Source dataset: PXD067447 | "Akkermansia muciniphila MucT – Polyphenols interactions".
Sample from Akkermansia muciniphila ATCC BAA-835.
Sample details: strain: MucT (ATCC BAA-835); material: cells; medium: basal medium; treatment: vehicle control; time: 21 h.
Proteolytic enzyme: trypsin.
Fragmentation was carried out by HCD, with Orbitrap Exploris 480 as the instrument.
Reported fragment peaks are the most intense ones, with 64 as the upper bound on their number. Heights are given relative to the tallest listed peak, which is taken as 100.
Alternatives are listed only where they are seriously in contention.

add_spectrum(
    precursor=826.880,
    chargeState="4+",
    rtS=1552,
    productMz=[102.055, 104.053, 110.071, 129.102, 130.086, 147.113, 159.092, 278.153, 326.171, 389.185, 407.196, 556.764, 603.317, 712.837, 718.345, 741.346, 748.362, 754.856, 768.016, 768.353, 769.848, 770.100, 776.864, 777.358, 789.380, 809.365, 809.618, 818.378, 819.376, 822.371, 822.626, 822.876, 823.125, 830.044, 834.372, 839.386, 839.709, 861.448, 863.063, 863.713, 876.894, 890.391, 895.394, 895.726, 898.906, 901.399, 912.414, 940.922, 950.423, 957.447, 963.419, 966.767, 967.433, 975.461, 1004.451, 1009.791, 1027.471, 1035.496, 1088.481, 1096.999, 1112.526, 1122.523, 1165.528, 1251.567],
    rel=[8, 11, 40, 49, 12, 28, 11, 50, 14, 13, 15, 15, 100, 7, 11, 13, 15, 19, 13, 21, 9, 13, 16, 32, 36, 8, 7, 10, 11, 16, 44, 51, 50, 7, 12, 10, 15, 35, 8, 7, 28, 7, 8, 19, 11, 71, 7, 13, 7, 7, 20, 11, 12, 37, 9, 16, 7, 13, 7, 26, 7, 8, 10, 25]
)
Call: VEDRTFIC(+71.04)SEKEEDAGPTNHWADPVEMK, strong, 90%
Modified residues: propionamide on C8; Monoisotopic mass: 3303.4812 Da; Share of listed intensity explained: 90%; Source protein: Phosphoenolpyruvate carboxykinase [GTP] (pckG, B2URF0); Position in protein: 71-98; Organism: Akkermansia muciniphila; Residues whose order the peaks leave open: V1-E2, D3-F6, P17-N19, P24-V25
Identified fragments: 102.055 is imm(E); 104.053 is imm(M); 110.071 is imm(H); 129.102 is y1-H2O; 130.086 is y1-NH3; 147.113 is y1; 159.092 is imm(W); 278.153 is y2; 326.171 is internal-PVE; 389.185 is y3-H2O; 407.196 is y3; 556.764 is y9 2+; 603.317 is y5; 712.837 is y12 2+; 718.345 is y6; 741.346 is y13 2+; 748.362 is b6; 754.856 is b12 2+; 768.353 is y14-NH3 2+; 769.848 is y26 4+; 770.100 is y26 4+ 13C; 776.864 is y14 2+; 777.358 is b20 3+; 789.380 is y7; 819.376 is b13 2+; 822.371 is p-H2O 4+; 822.626 is p-NH3 4+; 822.876 is p-NH3 4+ 13C; 823.125 is p-NH3 4+ 13C2; 834.372 is y15 2+; 839.386 is b21 3+; 861.448 is b7; 863.063 is b22 3+; 876.894 is b14 2+; 890.391 is y16-NH3 2+; 898.906 is y16 2+; 901.399 is b23 3+; 912.414 is b15 2+; 940.922 is b16 2+; 957.447 is y8-H2O; 963.419 is y17 2+; 966.767 is b25 3+; 975.461 is y8; 1009.791 is b26 3+; 1027.471 is y18 2+; 1035.496 is b8; 1088.481 is b19-NH3 2+; 1096.999 is b19 2+; 1112.526 is y9; 1122.523 is b9; 1165.528 is b20 2+; 1251.567 is b10